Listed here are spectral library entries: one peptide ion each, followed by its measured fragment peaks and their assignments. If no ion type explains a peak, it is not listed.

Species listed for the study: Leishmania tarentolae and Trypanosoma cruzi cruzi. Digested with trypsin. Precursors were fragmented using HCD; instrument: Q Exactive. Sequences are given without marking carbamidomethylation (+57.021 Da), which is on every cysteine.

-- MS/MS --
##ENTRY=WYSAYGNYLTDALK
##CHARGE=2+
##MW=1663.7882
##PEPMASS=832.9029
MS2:
129.103	10 (y1-18)
130.086	9 (y1-17)
136.076	39 (immonium Y)
147.113	14 (y1)
159.092	81 (immonium W)
260.196	8 (y2)
288.121	4 (int TDA)
322.155	100 (a2)
331.233	10 (y3)
335.135	8 (int YGN)
350.150	31 (b2)
419.170	10 (b3-18)
437.181	15 (b3)
446.260	9 (y4)
490.207	6 (b4-18)
547.308	20 (y5)
660.392	12 (y6)
823.457	12 (y7)
977.487	3 (y9-17)
994.519	40 (y9)
1157.583	26 (y10)
1228.624	17 (y11)
1298.623	6 (y12-17)
1315.653	56 (y12)
1478.714	8 (y13)
Est. probability: 0.99

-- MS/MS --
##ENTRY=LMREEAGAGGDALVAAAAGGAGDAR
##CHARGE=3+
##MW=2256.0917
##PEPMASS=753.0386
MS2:
158.093	4 (y1-17)
171.113	8 (int VA)
175.119	12 (y1)
185.165	4 (int LV-28)
186.088	2 (int GAG)
213.160	3 (int LV)
214.119	8 (int AAA)
217.137	3 (a2)
229.129	4 (y2-17)
230.077	7 (int GGD)
242.150	6 (int VAA)
244.093	3 (int GDA)
246.156	90 (y2)
257.124	3 (int AGAG)
284.197	5 (int ALV)
285.156	4 (int AAAA)
301.114	10 (int AGGD)
313.187	3 (int VAAA)
361.182	5 (y3)
401.231	2 (b3)
418.205	12 (y4)
489.242	8 (y5)
544.245	10 (b11(2+))
546.263	32 (y6)
579.764	15 (b12(2+))
586.257	4 (y7-17)
603.285	100 (y7)
636.311	5 (b13(2+))
659.316	4 (b5)
674.322	71 (y8)
685.843	3 (b14(2+))
730.355	10 (b6)
745.359	62 (y9)
787.382	5 (b7)
816.397	53 (y10)
858.412	14 (b8)
887.434	70 (y11)
915.431	4 (b9)
986.502	28 (y12)
1087.484	21 (b11)
1099.588	3 (y13)
1158.522	50 (b12)
1243.607	6 (a13)
1271.608	30 (b13)
1342.665	5 (y16)
1441.716	3 (b15)
Est. probability: 0.99